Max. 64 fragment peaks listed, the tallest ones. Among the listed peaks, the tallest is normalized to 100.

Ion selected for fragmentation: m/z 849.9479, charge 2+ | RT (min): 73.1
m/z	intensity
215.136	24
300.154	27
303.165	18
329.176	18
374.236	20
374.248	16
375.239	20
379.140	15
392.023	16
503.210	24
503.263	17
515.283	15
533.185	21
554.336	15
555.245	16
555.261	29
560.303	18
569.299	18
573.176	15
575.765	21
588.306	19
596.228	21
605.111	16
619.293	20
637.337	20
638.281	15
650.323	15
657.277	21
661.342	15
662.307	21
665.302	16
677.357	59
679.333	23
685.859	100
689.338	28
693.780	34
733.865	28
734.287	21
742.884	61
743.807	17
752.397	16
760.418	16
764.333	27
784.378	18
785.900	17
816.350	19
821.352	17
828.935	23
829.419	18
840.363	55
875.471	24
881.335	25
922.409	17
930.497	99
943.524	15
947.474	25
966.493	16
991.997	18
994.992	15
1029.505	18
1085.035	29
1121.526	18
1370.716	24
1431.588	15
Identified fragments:
374.236	y3
560.303	y5
689.338	y6
930.497	y9
637.337	y12(2+)
1370.716	y13
685.859	y13(2+)
742.884	y14(2+)
215.136	b2
329.176	b3
677.357	y13-NH3(2+)
733.865	y14-H2O(2+)
752.397	b7-NH3
300.154	LEG internal
Leading candidate: TLNPETLGALEGELNK, 90%
Modified residues: none; Calculated monoisotopic mass: 1697.8836 Da; Precursor error: -1.4 ppm; Explained intensity: 35%; Bond coverage: 7 of 15; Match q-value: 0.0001; Neutral mass: 1697.881 Da

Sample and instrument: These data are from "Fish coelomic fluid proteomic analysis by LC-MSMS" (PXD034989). Digestion was done with trypsin. The spectra were recorded on timsTOF Pro.